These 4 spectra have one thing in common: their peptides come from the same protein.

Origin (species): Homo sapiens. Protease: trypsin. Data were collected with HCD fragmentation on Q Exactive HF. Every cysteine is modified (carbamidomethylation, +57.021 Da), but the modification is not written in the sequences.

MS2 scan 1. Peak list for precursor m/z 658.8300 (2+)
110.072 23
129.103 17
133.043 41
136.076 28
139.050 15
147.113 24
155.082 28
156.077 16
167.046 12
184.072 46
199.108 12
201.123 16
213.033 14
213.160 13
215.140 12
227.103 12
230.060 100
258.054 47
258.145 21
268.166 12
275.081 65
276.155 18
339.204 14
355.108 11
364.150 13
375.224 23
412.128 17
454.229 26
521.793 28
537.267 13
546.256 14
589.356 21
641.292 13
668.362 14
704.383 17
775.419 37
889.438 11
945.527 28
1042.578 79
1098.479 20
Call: CNPGLADTIVEK, near certain
Peaks accounted for: y10 1042.58, b2 275.08, b2-NH3 258.05, a1 133.04, y7 775.42, y9 945.53, int(PG) 155.08, y10 2+ 521.79, int(PGLAD) 454.23, y1 147.11, y3 375.22, y5 589.36, y2-H2O 258.15, y2 276.16, b4-NH3 412.13, y6 704.38, y1-H2O 129.10, int(PGLA) 339.20, int(IV) 213.16, int(TI) 215.14, int(PGL) 268.17, b3-NH3 355.11

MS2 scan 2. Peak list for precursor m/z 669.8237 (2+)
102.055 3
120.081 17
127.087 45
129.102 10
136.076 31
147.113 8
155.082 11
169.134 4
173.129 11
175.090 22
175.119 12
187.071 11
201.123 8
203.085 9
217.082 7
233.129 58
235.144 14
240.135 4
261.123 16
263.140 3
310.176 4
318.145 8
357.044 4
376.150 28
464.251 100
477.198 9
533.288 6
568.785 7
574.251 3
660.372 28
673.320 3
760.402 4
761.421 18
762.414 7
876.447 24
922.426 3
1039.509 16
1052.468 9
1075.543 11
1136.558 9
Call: AMPYDTPVPGYK, near certain
Peaks accounted for: y4 464.25, int(PY-CO) 233.13, int(PG-CO) 127.09, imm Y 136.08, y6 660.37, int(PYD) 376.15, y8 876.45, a2 175.09, y7 761.42, y9 1039.51, int(PY) 261.12, int(PG) 155.08, y1-H2O 129.10, y10 1136.56, int(PYDT) 477.20, b2 203.09, y1 147.11, int(PGY) 318.15, int(DT) 217.08, y10 2+ 568.79, y2 310.18, int(PYDTPV) 673.32, int(PYDTP) 574.25

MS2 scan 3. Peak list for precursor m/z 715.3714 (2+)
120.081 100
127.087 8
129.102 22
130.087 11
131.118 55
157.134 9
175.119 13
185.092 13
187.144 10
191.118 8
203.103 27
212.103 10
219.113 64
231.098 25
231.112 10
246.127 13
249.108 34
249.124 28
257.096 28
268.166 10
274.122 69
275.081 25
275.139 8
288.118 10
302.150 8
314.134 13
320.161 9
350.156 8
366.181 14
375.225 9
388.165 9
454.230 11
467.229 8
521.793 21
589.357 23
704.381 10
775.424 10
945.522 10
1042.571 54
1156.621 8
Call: LCNPGLADTIVEK, near certain
Peaks accounted for: b2 274.12, y10 1042.57, y5 589.36, y1-H2O 129.10, y10 2+ 521.79, a2 246.13, int(PGLAD) 454.23, y1-NH3 130.09, y6 704.38, y9 945.52, y7 775.42, int(ADT) 288.12, int(PGL) 268.17, b3 388.17, y3 375.23, y11 1156.62

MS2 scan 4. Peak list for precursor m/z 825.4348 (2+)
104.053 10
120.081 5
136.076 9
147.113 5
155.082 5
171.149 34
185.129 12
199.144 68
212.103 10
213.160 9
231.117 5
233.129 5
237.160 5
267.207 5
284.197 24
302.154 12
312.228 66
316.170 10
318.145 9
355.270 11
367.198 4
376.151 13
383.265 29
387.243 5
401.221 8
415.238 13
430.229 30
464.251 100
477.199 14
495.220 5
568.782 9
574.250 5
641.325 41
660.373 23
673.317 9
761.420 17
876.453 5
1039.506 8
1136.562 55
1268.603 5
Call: VVLAMPYDTPVPGYK, near certain
Peaks accounted for: y4 464.25, b2 199.14, b3 312.23, y10 1136.56, a2 171.15, b4 383.27, int(VLA) 284.20, y6 660.37, y7 761.42, int(PYDT) 477.20, int(VLAM) 415.24, int(PYD) 376.15, int(LA) 185.13, a4 355.27, int(LAM) 316.17, imm M 104.05, int(VL) 213.16, imm Y 136.08, int(PYDTPV) 673.32, y10 2+ 568.78, int(PGY) 318.15, y9 1039.51, y8 876.45, int(PG) 155.08, y1 147.11, int(PYDTP) 574.25, y3 367.20

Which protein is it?
Glycogen phosphorylase, brain form (PYGB, P11216).

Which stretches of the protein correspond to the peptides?
VVLAMPYDTPVPGYK (221-235), AMPYDTPVPGYK (224-235), LCNPGLADTIVEK (495-507), CNPGLADTIVEK (496-507).

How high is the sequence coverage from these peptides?
28 of 843 residues covered (3%).